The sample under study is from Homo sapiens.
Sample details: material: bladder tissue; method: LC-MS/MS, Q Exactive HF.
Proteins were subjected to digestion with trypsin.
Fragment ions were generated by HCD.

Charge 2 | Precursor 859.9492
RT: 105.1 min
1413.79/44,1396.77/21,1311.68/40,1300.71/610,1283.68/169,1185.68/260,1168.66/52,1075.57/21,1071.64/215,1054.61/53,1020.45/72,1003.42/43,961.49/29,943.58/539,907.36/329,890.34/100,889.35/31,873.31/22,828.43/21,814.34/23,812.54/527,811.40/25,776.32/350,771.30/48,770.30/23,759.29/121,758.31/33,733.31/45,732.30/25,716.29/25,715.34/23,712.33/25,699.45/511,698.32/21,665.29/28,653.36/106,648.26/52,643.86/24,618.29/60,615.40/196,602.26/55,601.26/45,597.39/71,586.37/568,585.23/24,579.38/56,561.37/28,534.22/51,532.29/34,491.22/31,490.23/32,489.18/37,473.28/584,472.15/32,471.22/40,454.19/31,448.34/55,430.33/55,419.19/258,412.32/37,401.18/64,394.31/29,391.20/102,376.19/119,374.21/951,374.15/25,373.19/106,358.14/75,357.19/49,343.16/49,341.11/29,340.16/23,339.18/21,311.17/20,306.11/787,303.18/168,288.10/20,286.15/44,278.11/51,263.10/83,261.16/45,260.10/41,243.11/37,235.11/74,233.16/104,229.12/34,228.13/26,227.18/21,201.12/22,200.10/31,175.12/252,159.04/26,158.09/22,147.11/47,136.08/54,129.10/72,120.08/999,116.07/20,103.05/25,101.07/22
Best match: (carb)-DFIDNQMLLLVAQR 0.99
Theoretical neutral mass: 1717.8821 Da; Share of listed intensity explained: 84%; Bonds covered: 13 of 13; Species: Homo sapiens; Neutral mass: 1717.884 Da; Order taken from the database: none
Assignments: 101.07 [imm. Q] | 120.08 [imm. F] | 158.09 [y1-NH3] | 159.04 [b1] | 175.12 [y1] | 200.10 [AQ internal] | 201.12 [ID-CO internal] | 227.18 [LL internal] | 229.12 [ID internal] | 233.16 [FI-CO internal] | 243.11 [NQ internal] | 260.10 [QM internal] | 261.16 [FI internal] | 278.11 [a2] | 286.15 [y2-NH3] | 288.10 [b2-H2O] | 303.18 [y2] | 306.11 [b2] | 343.16 [IDN internal] | 357.19 [y3-NH3] | 358.14 [DNQ internal] | 373.19 [QML internal] | 374.15 [NQM internal] | 374.21 [y3] | 376.19 [FID internal] | 391.20 [a3] | 401.18 [b3-H2O] | 419.19 [b3] | 471.22 [IDNQ internal] | 473.28 [y4] | 489.18 [DNQM internal] | 490.23 [FIDN internal] | 534.22 [b4] | 586.37 [y5] | 648.26 [b5] | 699.45 [y6] | 758.31 [b6-H2O] | 759.29 [b6-NH3] | 776.32 [b6] | 812.54 [y7] | 889.35 [b7-H2O] | 890.34 [b7-NH3] | 907.36 [b7] | 943.58 [y8] | 1003.42 [b8-NH3] | 1020.45 [b8] | 1054.61 [y9-NH3] | 1071.64 [y9] | 1168.66 [y10-NH3] | 1185.68 [y10] | 1283.68 [y11-NH3] | 1300.71 [y11] | 1396.77 [y12-NH3] | 1413.79 [y12]